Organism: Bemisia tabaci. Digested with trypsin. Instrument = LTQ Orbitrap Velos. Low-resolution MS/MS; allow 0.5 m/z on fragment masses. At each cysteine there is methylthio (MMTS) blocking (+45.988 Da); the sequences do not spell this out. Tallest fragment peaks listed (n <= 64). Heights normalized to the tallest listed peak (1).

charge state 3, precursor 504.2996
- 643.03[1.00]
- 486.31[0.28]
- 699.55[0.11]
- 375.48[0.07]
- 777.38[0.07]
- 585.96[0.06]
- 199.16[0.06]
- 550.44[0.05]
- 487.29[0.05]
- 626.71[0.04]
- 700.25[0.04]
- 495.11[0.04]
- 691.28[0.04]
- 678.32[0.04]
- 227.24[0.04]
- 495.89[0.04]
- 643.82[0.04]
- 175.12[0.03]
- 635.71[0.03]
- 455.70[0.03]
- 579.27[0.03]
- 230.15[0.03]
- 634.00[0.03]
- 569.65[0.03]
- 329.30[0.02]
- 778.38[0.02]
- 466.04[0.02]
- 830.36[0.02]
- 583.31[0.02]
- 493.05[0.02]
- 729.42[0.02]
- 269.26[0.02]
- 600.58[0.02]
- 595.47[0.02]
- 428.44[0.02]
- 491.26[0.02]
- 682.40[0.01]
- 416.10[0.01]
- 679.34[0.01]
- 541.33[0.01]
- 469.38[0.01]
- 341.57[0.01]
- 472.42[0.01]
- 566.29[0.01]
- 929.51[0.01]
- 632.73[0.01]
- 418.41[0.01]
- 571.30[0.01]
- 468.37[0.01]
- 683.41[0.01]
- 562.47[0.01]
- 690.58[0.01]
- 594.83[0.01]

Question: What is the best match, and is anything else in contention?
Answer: IINAGLVTPDELKK, probability 0.99

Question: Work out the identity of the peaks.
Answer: 550.44 = y10 2+, 585.96 = y11 2+, 643.03 = y12 2+, 699.55 = y13 2+, 227.24 = b2, 199.16 = a2

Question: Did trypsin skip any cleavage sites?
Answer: The chain stayed uncut after K13, which makes 1.

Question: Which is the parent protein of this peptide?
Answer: Pyruvate dehydrogenase E1 component subunit alpha (BEMITA_LOCUS9060, A0A7S5LJX1), residues 323 to 336.

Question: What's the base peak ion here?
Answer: m/z 643.03 is y12 2+: the last 12 residues (NAGLVTPDELKK), charge 2+.

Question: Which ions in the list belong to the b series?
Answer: b2.